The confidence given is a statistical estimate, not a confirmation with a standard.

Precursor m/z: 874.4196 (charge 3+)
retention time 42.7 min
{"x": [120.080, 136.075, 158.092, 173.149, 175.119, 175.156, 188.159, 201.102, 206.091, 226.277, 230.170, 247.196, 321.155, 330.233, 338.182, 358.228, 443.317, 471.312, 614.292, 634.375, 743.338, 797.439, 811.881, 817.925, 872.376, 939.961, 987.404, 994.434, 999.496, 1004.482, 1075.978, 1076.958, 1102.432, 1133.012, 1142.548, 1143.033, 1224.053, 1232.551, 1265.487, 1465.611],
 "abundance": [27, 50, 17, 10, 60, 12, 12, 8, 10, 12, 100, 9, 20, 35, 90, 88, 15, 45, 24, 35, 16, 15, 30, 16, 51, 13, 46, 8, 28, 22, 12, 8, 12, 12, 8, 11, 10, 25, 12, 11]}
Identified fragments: {"whole tag": 230.170, "y2": 338.182, "b1": 358.228, "y1": 175.119, "y6": 872.376, "imm Y": 136.075, "y7": 987.404, "b2": 471.312, "b3": 634.375, "a1": 330.233, "y10^2": 811.881, "b6": 999.496, "imm F": 120.080, "y4": 614.292, "b12^2": 1004.482, "y2-NH3": 321.155, "y1-NH3": 158.092, "y5": 743.338, "b9^2": 817.925, "a2": 443.317, "b4": 797.439, "b11^2": 939.961, "y8": 1102.432, "y9": 1265.487, "y14^2": 1075.978, "y13^2": 994.434}
Sequence: [TMT6plex]-QIYYSDK[TMT6plex]YDDEEFEYR, 99%
Modified residues: a TMT 6/10/11-plex tag on the N-terminus and a TMT 6/10/11-plex tag on K7
Elemental formula: C114[13C]8H171N23[15N]2O39
Matched intensity: 85%
Bonds covered: 13 of 15
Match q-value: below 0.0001
Protein match: Cyclin-dependent kinases regulatory subunit 1 (CKS1B, P61024)
Location: 5-20
Species: Homo sapiens

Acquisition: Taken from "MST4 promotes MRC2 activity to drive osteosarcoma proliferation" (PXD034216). Material from Homo sapiens was analysed. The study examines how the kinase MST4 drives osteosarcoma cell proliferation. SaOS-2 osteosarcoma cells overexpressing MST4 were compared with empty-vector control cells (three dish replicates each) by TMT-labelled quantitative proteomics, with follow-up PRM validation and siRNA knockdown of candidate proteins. Recorded for this sample: strain: SaOS-2; material: osteosarcoma cells; tmt mix: MST4 overexpression and empty vector control, three replicates each. Proteolysis: trypsin. Setup: Orbitrap Fusion, HCD.